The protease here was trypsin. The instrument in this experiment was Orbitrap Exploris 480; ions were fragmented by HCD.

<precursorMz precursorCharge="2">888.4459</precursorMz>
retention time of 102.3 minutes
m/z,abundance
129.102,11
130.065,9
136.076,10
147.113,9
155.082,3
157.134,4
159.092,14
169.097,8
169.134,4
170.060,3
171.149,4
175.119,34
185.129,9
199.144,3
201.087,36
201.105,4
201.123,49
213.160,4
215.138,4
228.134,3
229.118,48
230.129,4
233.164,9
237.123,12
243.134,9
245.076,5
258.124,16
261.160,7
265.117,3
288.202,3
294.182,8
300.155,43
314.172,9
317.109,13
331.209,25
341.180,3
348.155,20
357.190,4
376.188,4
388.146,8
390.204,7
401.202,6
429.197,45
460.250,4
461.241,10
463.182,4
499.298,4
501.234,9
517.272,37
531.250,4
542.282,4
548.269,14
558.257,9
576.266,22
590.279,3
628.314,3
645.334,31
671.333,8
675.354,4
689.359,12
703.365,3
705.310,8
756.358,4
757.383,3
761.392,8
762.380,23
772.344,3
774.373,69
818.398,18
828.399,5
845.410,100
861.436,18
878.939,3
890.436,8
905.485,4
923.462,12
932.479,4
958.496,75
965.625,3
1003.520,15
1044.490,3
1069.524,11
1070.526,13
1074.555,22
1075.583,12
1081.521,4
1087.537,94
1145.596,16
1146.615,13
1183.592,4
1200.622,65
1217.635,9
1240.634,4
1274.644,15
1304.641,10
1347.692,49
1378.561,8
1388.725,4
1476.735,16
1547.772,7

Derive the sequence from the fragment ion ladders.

The 2+ precursor ion, m/z 888.4459, has neutral mass 1774.877 Da.

y series read C-terminus first; origin at water plus a proton (19.018):
y1 175.119: +156.101 = R
y ion 331.209: +156.090 = a gap (could be R, or G + V, in either order)
y ion 460.250: +129.041 = E
y ion 517.272: +57.022 = G
y ion 645.334: +128.062 = Q
y ion 774.373: +129.039 = E
y ion 845.410: +71.037 = A
y ion 958.496: +113.086 = L/I
y ion 1087.537: +129.041 = E
y ion 1200.622: +113.085 = L/I
y ion 1347.692: +147.070 = F
y ion 1476.735: +129.043 = E
y ion 1547.772: +71.037 = A
From the last y ion to the whole peptide (MH+): 228.11 = a gap (could be D + L/I, or E + V, or M + P, in either order)

b ladder from the N-terminus, baseline proton = 1.007:
b2 229.118: +228.111 = a gap (could be D + L/I, or E + V, or M + P, in either order)
b3 300.155: +71.037 = A
b4 429.197: +129.042 = E
b5 576.266: +147.069 = F
b7 818.398: +242.132 = a gap (could be E + L/I, or K + N, in either order)

These steps get as far as [gap 228.111]AEFLELAEQGE[gap 156.090]R, leaving the gaps open. I and L are not distinguished.

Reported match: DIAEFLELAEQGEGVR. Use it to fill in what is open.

- DI: calculated 228.111, observed 228.111
- GV: calculated 156.090, observed 156.090
Whole peptide: calculated 1774.874 Da, measured 1774.877.

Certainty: very strong
Fragment annotation: int. IA-CO = 157.134, y1 = 175.119, int. IA = 185.129, int. AE = 201.087, a2 = 201.123, int. LE-CO = 215.138, b2 = 229.118, int. FL-CO = 233.164, int. LE = 243.134, int. FL = 261.160, b3 = 300.155, int. IAE = 314.172, y3 = 331.209, int. AEF = 348.155, int. EFL = 390.204, a4 = 401.202, b4 = 429.197, y4 = 460.250, int. IAEF = 461.241, y5 = 517.272, a5 = 548.269, b5-H2O = 558.257, b5 = 576.266, y6 = 645.334, b6-H2O = 671.333, y7-H2O = 756.358, y7 = 774.373, b7 = 818.398, y8 = 845.410, y9 = 958.496, y10-H2O = 1069.524, y10-H2O M+1 = 1070.526, y10 = 1087.537, y11-NH3 = 1183.592, y11 = 1200.622, y12 = 1347.692, y13 = 1476.735, y14 = 1547.772